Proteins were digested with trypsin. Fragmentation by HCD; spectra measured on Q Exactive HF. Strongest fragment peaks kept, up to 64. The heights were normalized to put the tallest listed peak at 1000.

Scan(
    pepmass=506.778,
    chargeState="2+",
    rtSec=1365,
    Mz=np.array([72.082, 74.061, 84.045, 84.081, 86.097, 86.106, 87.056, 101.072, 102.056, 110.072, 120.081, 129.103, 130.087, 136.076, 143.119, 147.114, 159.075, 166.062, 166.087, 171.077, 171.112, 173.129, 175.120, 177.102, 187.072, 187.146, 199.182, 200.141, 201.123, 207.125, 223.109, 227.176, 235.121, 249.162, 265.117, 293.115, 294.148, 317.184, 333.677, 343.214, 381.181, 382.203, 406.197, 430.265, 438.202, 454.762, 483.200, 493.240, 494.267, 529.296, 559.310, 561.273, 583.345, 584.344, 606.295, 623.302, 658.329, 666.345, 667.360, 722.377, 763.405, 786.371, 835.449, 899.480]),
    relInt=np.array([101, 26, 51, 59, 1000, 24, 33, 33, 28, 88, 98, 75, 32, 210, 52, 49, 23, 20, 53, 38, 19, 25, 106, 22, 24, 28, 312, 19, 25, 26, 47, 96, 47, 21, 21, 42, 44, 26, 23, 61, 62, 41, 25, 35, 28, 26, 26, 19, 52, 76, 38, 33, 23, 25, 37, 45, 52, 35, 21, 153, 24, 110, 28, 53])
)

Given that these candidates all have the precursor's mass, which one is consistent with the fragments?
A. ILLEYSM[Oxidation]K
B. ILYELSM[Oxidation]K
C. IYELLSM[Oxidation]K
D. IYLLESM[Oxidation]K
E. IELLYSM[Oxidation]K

ILYELSM[Oxidation]K, candidate B. For the b and y ions, the match counts are 5 for A, 7 for B, 5 for C, 4 for D and 3 for E.

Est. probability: 99%
Explained peaks: 84.045 imm(E-H2O) | 84.081 imm(K-NH3) | 86.097 imm(L/I) | 102.056 imm(E) | 129.103 y1-H2O | 130.087 y1-NH3 | 136.076 imm(Y) | 147.114 y1 | 173.129 int LS-CO | 199.182 a2 | 201.123 int LS | 227.176 b2 | 265.117 int YE-CO | 293.115 int YE | 294.148 y2 | 317.184 y3-CH4SO | 381.181 y3 | 406.197 int LYE | 430.265 y4-CH4SO | 494.267 y4 | 559.310 y5-CH4SO | 623.302 y5 | 722.377 y6-CH4SO | 786.371 y6